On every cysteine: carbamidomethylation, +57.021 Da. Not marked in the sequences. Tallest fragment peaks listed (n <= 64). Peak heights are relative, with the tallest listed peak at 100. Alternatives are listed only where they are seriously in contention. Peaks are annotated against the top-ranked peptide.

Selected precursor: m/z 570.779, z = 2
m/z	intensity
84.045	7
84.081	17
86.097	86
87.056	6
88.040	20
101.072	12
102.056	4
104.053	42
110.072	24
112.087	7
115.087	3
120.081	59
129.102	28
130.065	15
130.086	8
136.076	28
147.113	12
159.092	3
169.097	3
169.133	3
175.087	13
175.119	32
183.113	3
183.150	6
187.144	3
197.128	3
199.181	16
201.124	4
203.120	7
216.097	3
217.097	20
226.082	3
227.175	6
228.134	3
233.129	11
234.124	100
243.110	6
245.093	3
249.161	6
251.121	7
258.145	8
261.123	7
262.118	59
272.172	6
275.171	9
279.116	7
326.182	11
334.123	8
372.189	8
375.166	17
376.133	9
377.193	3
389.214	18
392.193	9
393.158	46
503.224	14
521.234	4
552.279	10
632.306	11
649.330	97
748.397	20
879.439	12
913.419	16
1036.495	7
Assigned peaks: 147.113: y1+ | 275.171: y2+ | 389.214: y3+ | 552.279: y4+ | 649.330: y5+ | 748.397: y6+ | 879.439: y7+ | 262.118: b2+ | 393.158: b3+ | 129.102: y1-H2O+ | 130.086: y1-NH3+ | 258.145: y2-NH3+ | 372.189: y3-NH3+ | 632.306: y5-NH3+ | 245.093: b2-NH3+ | 376.133: b3-NH3+ | 87.056: a1+ | 234.124: a2+ | 169.133: internal-VP-CO | 197.128: internal-VP | 233.129: internal-PY-CO | 243.110: internal-NQ | 251.121: internal-FM-CO | 261.123: internal-PY | 279.116: internal-FM | 375.166: internal-PYN | 503.224: internal-PYNQ | 84.045: immonium Q-NH3 | 84.081: immonium K-NH3 | 101.072: immonium Q | 104.053: immonium M | 120.081: immonium F | 136.076: immonium Y
Candidate: NFMVPYNQK
ID confidence: 99%
Alternative assignments: nothing close
Modified residues: none | Molecular formula: C52H77N13O14S | Theoretical neutral mass: 1139.5434 Da | Matched intensity: 66%

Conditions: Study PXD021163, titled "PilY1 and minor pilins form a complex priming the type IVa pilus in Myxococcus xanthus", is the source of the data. This sample is of Myxococcus xanthus DK 1622 origin. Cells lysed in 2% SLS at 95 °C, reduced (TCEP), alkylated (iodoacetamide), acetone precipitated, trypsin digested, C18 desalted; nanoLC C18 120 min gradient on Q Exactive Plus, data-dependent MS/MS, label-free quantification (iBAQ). Sample conditions: strain: DK1622 derivative. Enzyme used for proteolysis: trypsin.